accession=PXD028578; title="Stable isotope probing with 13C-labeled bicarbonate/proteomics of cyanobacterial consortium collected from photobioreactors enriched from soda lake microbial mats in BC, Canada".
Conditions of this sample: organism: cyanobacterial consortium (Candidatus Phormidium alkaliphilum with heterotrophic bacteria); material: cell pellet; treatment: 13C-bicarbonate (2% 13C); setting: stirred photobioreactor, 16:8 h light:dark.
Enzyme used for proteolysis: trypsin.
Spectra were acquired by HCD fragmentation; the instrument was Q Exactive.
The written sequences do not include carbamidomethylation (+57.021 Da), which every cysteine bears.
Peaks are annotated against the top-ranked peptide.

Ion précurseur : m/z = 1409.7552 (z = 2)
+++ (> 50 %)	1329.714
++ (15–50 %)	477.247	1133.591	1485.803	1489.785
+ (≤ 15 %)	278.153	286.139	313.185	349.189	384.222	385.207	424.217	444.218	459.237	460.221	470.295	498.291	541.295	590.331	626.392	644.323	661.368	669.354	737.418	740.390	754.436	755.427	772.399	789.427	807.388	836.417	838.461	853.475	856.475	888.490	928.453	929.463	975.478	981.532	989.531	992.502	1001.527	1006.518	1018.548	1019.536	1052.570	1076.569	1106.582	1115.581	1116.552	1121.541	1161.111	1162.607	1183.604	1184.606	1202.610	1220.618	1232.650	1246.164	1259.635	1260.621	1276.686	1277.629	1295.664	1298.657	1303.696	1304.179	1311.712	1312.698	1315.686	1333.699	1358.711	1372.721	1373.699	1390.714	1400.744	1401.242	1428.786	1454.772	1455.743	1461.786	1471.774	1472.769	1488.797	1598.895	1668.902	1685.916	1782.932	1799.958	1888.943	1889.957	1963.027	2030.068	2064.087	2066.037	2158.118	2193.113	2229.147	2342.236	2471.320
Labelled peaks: 278.153 [y2 +MK], 349.189 [y3 +A], 477.247 [y4 +Q], 590.331 [y5 +I], 661.368 [y6 +A], 789.427 [y7 +Q], 888.490 [y8 +V], 989.531 [y9 +T], 1076.569 [y10 +S], 1232.650 [y12 +VG], 1329.714 [y13 +P], 1428.786 [y14 +V], 1485.803 [y15 +G], 1598.895 [y16 +L], 1799.958 [y18 +NS], 1963.027 [y19 +Y], 2064.087 [y20 +T], 2193.113 [y21 +E], 1161.111 [y22++ +K], 1246.164 [y24++ +GL], 385.207 [b4], 498.291 [b5 +L], 626.392 [b6 +K], 755.427 [b7 +E], 856.475 [b8 +T], 1019.536 [b9 +Y], 1133.591 [b10 +N], 1220.618 [b11 +S], 1333.699 [b12 +L], 1390.714 [b13 +G], 1489.785 [b14 +V], 1685.916 [b16 +PV], 2030.068 [b20], 2158.118 [b21 +Q], 2229.147 [b22 +A], 2342.236 [b23 +I], 459.237 [y4-H2O], 460.221 [y4-NH3], 772.399 [y7-NH3], 1311.712 [y13-H2O], 1312.698 [y13-NH3], 1782.932 [y18-NH3], 737.418 [b7-H2O], 838.461 [b8-H2O], 1001.527 [b9-H2O], 1115.581 [b10-H2O], 1116.552 [b10-NH3], 1202.610 [b11-H2O], 1315.686 [b12-H2O], 1372.721 [b13-H2O], 1373.699 [b13-NH3], 1471.774 [b14-H2O], 1472.769 [b14-NH3], 1106.582 [b22-NH3++], 470.295 [a5], 1461.786 [a14], 1400.744 [p-H2O++], 1401.242 [p-NH3++], 286.139 [internal LN[Deamidated]G], 313.185 [internal QAI], 384.222 [internal AIQA], 541.295 [internal PVGSTV]
Call: VLN[Deamidated]GLKETYNSLGVPVGSTVQAIQAMK
Confidence in the match: probable, 95%
Competing matches: nothing close
Modified residues: deamidation on N3
Calculated mass: 2817.4946 Da
Mass error: +0.4 ppm
Intensity explained: 81%
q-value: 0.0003
Neutral mass: 2817.496 Da
Order taken from the database: V1-N3, M26-K27